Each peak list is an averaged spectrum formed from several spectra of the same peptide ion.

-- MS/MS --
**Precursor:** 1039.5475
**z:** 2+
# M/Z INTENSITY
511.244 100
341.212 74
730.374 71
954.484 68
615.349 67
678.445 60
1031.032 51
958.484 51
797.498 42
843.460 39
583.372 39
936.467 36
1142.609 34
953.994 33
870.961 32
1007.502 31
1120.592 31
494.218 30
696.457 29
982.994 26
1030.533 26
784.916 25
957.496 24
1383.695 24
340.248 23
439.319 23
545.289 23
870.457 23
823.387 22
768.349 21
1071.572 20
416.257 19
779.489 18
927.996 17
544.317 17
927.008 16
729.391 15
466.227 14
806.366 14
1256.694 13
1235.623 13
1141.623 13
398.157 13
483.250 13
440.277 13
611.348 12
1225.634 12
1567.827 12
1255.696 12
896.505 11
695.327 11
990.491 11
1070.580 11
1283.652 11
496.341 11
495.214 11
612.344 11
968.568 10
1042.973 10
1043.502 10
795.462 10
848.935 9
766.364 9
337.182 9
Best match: IGPNEPSQLAIDLN[Deamidated]AQGLAR
Estimated confidence: 0.98
Formula: C89H148N26O31
Monoisotopic mass: 2077.0804 Da
Matched intensity: 53%
Source protein: Fructose-bisphosphate aldolase, cytoplasmic isozyme (P08440)
Organism: Zea mays
Stretches of unproven order: P3-N4, P6-S7, G17-R20
What each peak is: b5 = 511.244, y7 = 730.374, y18^2 = 954.484, y6 = 615.349, parent-NH3^2 = 1031.032, y9 = 958.484, y8 = 843.460, b9 = 936.467, y11 = 1142.609, b10 = 1007.502, b11 = 1120.592, b5-NH3 = 494.218, y19^2 = 982.994, parent-H2O^2 = 1030.533, b8 = 823.387, y10 = 1071.572, y4 = 416.257, y5 = 544.317, b8-NH3 = 806.366, y12+i = 1256.694, b12 = 1235.623, internal GPNE = 398.157, a5 = 483.250, y15 = 1567.827, y12 = 1255.696, b7 = 695.327, b5-NH3+i = 495.214, y16^2 = 848.935

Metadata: Organism: Zea mays. Tandem mass spectra were obtained by CID.